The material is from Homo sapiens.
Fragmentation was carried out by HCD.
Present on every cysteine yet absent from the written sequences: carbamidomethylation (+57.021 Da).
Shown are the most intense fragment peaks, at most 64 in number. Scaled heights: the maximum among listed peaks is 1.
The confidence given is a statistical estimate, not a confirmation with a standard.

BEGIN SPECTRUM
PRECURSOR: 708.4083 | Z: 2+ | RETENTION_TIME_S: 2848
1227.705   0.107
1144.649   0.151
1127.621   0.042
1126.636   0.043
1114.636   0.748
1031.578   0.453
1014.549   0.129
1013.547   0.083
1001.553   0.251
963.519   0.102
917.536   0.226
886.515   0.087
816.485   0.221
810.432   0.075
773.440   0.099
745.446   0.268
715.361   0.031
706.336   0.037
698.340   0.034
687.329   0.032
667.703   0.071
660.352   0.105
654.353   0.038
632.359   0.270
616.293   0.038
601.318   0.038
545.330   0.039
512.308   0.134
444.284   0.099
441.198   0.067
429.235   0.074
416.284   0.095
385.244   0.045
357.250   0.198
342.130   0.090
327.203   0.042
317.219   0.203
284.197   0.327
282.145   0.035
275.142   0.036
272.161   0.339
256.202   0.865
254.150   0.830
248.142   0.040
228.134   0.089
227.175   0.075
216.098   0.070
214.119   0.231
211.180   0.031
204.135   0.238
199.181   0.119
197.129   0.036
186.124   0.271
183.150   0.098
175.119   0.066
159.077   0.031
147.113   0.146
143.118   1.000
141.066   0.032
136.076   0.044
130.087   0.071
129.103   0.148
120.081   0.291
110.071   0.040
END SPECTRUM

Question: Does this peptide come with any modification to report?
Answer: Modifications to report: none.

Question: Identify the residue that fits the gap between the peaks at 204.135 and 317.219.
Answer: The two peaks differ by 113.084; this matches leucine or isoleucine (L/I), residue mass 113.084.

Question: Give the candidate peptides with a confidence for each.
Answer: GTLLNTAISEVIGK (almost certain)

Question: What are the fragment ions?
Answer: 129.103 (y1-18) | 130.087 (y1-17) | 141.066 (b2-18) | 147.113 (y1) | 159.077 (b2) | 186.124 (y2-18) | 204.135 (y2) | 254.150 (b3-18) | 272.161 (b3) | 317.219 (y3) | 357.250 (a4) | 385.244 (b4) | 416.284 (y4) | 429.235 (internal ISEV) | 545.330 (y5) | 632.359 (y6) | 654.353 (b7-17) | 745.446 (y7) | 816.485 (y8) | 917.536 (y9) | 1014.549 (y10-17) | 1031.578 (y10) | 1126.636 (y11-18) | 1127.621 (y11-17) | 1144.649 (y11)

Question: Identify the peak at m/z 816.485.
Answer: m/z 816.485 is identified as y8, representing the last 8 residues (AISEVIGK), charge 1+.

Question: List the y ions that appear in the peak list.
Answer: y1, y2, y3, y4, y5, y6, y7, y8, y9, y10 and y11.